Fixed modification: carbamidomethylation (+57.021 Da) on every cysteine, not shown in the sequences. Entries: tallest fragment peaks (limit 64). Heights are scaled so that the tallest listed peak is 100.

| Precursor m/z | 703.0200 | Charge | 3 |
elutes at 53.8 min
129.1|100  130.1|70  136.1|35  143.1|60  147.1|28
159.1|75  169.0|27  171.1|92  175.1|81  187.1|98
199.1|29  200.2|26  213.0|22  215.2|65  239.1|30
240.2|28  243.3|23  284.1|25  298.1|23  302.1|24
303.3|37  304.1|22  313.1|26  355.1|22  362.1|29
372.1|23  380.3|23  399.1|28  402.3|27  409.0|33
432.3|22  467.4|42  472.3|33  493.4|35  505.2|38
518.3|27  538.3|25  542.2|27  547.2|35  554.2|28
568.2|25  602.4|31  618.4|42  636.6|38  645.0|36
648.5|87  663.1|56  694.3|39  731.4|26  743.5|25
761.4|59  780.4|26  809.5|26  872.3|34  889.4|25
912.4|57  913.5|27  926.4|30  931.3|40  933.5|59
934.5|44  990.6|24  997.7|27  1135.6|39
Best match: TLVTHTYDWTQLTDEKR
Certainty: confident
Chemical formula: C93H143N25O31 | Calculated monoisotopic mass: 2106.0382 Da | Precursor error: -0.0 ppm | Explained intensity: 27% | Bond coverage: 9 of 16 | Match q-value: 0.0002 | Protein: Transcriptional regulator, TetR family protein (MSMEG_0859, A0QQS3) | Position in protein: 296-312 | Stretches of unproven order: T1-L2, V3-W9
Peaks accounted for:
  175.1 y1
  303.3 y2
  432.3 y3
  547.2 y4
  648.5 y5
  761.4 y6
  889.4 y7
  990.6 y8
  215.2 b2
  743.5 y6-H2O
  187.1 a2
  136.1 immonium Y
  159.1 immonium W

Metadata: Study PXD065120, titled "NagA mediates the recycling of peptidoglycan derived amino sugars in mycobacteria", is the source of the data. The material is from Mycolicibacterium smegmatis. Conditions of this sample: material: whole cells; medium: Middlebrook 7H9; time: mid-exponential phase (OD600 0.8); genotype: nagA deletion mutant. enzyme=trypsin. What were the spectra measured on? Orbitrap Fusion. Low-resolution MS/MS; allow 0.5 m/z on fragment masses.